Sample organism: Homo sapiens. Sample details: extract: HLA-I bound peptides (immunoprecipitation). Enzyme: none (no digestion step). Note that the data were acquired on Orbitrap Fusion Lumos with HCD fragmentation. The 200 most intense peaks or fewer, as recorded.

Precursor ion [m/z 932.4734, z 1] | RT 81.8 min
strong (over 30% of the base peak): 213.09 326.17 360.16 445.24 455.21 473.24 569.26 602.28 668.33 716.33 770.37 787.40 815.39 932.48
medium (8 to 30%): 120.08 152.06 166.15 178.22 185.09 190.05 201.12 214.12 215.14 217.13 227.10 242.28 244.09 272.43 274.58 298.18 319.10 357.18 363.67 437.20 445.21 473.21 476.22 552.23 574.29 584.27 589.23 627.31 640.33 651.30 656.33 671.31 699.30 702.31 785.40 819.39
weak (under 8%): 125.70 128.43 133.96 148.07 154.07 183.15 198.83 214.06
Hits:
1. FPDLENVV, probability 0.99
Modified residues: none
Chemical formula: C43H65N9O14
Precursor error: +1.1 ppm
Intensity explained: 59%
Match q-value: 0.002
Protein match: Deoxyribonuclease-2-alpha (DNASE2, O00115)
Residues: 194-201
Species: Homo sapiens
Residues the ladder does not order: P2-D3
Peak annotations: imm(F) at 120.08, a(2) at 217.13, int PDL at 326.17, int LEN at 357.18, b(3) at 360.16, a(4) at 445.24, int PDLE at 455.21, b(4) at 473.24, int PDLEN at 569.26, a(5) at 574.29, b(5)-H2O at 584.27, b(5) at 602.28, int PDLENV at 668.33, b(6)-NH3 at 699.30, b(6) at 716.33, y(7) at 785.40, a(7) at 787.40, b(7) at 815.39, parent at 932.48